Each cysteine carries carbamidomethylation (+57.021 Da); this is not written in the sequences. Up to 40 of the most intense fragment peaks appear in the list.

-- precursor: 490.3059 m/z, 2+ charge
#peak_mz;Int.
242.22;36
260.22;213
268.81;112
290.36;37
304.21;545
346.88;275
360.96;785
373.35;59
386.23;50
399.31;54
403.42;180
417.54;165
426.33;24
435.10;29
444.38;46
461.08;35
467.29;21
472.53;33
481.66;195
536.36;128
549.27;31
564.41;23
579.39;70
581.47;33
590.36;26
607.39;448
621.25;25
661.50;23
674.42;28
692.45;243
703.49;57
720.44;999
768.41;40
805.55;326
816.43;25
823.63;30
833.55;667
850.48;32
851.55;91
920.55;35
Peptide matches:
  RLEHALIK (99%)
Share of listed intensity explained: 91%
Fragment assignments:
720.44	b6
360.96	b6^2
833.55	b7
304.21	b5^2
607.39	b5
805.55	a7 or y7-18
346.88	y6-18^2
692.45	y6-18 or a6
260.22	y2
481.66	precursor-18^2
403.42	y7-18^2
417.54	b7^2
536.36	b4
268.81	b4^2
579.39	a5
373.35	y3
703.49	b6-17
399.31	b3
444.38	y4
581.47	y5
823.63	y7
590.36	b5-17
816.43	b7-17
426.33	y4-18
564.41	y5-17

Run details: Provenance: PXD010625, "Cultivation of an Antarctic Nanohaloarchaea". Sample conditions: run type: fraction series; organism: Candidatus Nanohaloarchaeum antarcticus with Halorubrum lacusprofundi (enrichment co-culture); material: cells (whole cell protein extract); extract: SDS-PAGE gel slice, in-gel trypsin digest; fraction: gel slice 95-175 kDa. The protease used was trypsin. MS instrument: Orbitrap Fusion Lumos. Expect fragment mass errors of up to 0.5 m/z.